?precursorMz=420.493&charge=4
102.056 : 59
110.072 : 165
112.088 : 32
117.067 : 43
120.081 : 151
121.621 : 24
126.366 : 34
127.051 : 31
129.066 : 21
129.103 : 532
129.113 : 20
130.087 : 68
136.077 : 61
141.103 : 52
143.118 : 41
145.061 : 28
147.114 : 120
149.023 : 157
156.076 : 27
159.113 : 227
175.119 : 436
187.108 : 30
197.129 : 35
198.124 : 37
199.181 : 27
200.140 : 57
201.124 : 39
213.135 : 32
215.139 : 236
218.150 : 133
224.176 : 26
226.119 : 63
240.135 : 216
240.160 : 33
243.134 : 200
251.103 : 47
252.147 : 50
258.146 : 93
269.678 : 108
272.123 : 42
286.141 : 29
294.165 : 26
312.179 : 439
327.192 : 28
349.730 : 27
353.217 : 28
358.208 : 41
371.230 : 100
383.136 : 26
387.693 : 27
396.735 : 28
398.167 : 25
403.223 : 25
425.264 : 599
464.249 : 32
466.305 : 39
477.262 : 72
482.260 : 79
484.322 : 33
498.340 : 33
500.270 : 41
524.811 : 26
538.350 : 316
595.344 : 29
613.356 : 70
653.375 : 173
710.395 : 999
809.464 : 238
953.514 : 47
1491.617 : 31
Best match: IEKLELGSVGDIIHR
Match confidence: firm, 99%
Mods: none; Protein match: ATP-dependent 6-phosphofructokinase (pfkA, O34529); Residues: 49-63; Taxon: Bacillus subtilis; Neutral mass: 1677.943 Da; Stretches of unproven order: I1-E2, L4-E5, G7-S8
Fragment assignments: 102.056 [imm(E)], 110.072 [imm(H)], 112.088 [imm(R-NH3)], 117.067 [GS-CO internal], 127.051 [GS-H2O internal], 129.113 [imm(R)], 145.061 [GS internal], 159.113 [SV-CO internal], 175.119 [y1], 187.108 [SV internal], 213.135 [y3^2+], 215.139 [a2], 240.135 [EK-H2O internal], 243.134 [b2], 258.146 [EK internal], 269.678 [y4^2+], 272.123 [VGD internal], 286.141 [GDI internal], 294.165 [y2-H2O], 312.179 [y2], 327.192 [y5^2+], 353.217 [b3-H2O], 371.230 [b3], 425.264 [y3], 466.305 [b4-H2O], 477.262 [y9^2+], 500.270 [EKLE internal], 538.350 [y4], 595.344 [b5-H2O], 613.356 [b5], 653.375 [y5], 710.395 [y6], 809.464 [y7], 953.514 [y9]

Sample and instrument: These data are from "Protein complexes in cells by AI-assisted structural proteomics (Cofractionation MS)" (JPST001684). Origin (species): Bacillus subtilis subsp. subtilis str. 168. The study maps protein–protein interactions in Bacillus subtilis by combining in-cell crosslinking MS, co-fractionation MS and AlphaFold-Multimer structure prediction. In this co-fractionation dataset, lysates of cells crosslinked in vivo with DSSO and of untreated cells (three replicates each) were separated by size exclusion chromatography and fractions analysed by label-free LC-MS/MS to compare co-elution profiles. B. subtilis 168 cells crosslinked in cell with DSSO or untreated, lysed, native size-exclusion co-fractionation, trypsin digestion, C18 cleanup; label-free LC-MS/MS on Q Exactive HF with Ultimate 3000, 90 min gradient; MaxQuant peak lists. The sample: strain: 168. Enzyme: trypsin.